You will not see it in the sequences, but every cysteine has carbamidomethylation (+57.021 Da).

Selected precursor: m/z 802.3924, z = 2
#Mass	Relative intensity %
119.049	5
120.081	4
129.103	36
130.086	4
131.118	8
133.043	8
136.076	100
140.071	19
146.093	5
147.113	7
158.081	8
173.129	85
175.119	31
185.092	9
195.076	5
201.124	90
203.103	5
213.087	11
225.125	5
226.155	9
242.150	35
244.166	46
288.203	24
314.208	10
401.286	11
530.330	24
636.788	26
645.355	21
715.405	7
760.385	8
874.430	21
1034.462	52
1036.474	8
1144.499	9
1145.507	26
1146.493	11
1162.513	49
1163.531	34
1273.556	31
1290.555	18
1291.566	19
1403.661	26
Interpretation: TVIQQCNDDEILR
Est. probability: 99%
Mods: only the fixed ones | Elemental formula: C65H110N20O25S | Monoisotopic mass: 1602.7672 Da | Protein's organism: Mus musculus | Neutral mass: 1602.770 Da | Order not shown by the fragments: T1-V2
Peaks accounted for: 133.04 (immonium C(cam)) | 173.13 (a2) | 175.12 (y1) | 201.12 (b2) | 242.15 (internal IQ) | 288.20 (y2) | 314.21 (b3) | 401.29 (y3) | 530.33 (y4) | 636.79 (y10-H2O++) | 645.36 (y5) | 760.39 (y6) | 874.43 (y7) | 1034.46 (y8) | 1144.50 (y9-H2O) | 1162.51 (y9) | 1273.56 (y10-NH3) | 1403.66 (y11)

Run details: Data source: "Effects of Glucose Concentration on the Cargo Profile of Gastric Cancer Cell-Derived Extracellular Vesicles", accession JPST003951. The sample was obtained from Mus musculus. Conditions of this sample: strain: GAN-KP gastric cancer cells; material: extracellular vesicles from conditioned medium. Proteins were subjected to digestion with trypsin. Which instrument? Q Exactive.